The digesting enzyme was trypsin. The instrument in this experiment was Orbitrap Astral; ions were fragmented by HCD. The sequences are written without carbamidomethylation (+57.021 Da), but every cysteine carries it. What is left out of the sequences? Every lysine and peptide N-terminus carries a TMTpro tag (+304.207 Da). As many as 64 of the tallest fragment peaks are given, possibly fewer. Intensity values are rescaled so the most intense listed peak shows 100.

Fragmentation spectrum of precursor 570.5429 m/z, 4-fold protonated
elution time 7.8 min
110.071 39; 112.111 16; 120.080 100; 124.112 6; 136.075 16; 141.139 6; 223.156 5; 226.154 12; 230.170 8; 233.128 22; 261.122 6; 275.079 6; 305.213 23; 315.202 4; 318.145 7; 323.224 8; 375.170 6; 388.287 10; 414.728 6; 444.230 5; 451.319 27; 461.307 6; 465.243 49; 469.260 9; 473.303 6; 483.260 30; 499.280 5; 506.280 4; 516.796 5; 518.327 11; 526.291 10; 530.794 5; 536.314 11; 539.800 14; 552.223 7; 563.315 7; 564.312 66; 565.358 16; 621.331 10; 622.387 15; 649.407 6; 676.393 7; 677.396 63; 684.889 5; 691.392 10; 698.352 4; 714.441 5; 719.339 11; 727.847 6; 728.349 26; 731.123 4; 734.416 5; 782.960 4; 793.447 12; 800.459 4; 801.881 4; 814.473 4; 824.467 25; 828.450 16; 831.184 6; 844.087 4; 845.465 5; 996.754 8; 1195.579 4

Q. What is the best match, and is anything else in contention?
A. CVLFPYGGCQGNGNK - secure, 99%

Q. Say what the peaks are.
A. imm(F) (120.080); imm(Y) (136.075); internal PY-CO (233.128); internal PY (261.122); internal GGC (275.079); whole tag (305.213); internal PYG (318.145); y1 (451.319); b1 (465.243); a2 (536.314); b2 (564.312); y2 (565.358); y3 (622.387); a3 (649.407); b3 (677.396); y11^2 (728.349); y5 (793.447); y12^2 (801.881); b4 (824.467); y9 (1195.579)

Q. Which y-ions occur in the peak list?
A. y1, y2, y3, y5, y9, y11 and y12.

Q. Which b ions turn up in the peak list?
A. b1, b2, b3 and b4.

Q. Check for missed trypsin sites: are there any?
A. No missed cleavages.